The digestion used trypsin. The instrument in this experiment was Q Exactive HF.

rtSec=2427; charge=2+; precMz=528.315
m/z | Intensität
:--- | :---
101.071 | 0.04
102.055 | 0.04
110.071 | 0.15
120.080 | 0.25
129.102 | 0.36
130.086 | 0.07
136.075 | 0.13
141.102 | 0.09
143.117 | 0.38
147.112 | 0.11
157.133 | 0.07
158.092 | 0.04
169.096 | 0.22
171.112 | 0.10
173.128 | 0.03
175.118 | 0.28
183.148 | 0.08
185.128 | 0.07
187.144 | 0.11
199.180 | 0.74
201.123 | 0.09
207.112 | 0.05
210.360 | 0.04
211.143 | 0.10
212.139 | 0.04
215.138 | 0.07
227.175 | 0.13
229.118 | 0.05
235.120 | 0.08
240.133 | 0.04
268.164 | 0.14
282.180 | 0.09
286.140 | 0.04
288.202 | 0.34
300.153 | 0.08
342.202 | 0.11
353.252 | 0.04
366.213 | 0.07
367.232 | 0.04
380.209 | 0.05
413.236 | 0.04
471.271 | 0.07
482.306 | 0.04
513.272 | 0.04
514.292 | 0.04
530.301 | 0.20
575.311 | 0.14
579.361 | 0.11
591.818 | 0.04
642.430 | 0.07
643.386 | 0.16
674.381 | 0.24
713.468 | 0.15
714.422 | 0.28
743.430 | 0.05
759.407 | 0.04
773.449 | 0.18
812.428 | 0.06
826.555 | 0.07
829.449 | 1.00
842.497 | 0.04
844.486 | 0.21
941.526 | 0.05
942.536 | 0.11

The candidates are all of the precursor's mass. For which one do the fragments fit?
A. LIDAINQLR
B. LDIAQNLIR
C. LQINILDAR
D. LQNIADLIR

A (LIDAINQLR).

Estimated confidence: secure, 99%
Fragment annotation: Q immonium at 101.07, int. AI-CO at 157.13, y1-NH3 at 158.09, y1 at 175.12, int. AI at 185.13, a2 at 199.18, int. ID-CO at 201.12, b2 at 227.18, int. ID at 229.12, y2 at 288.20, int. IDA at 300.15, b3 at 342.20, b4 at 413.24, y4-NH3 at 513.27, y4 at 530.30, y5 at 643.39, y6 at 714.42, y7-NH3 at 812.43, y7 at 829.45, y8 at 942.54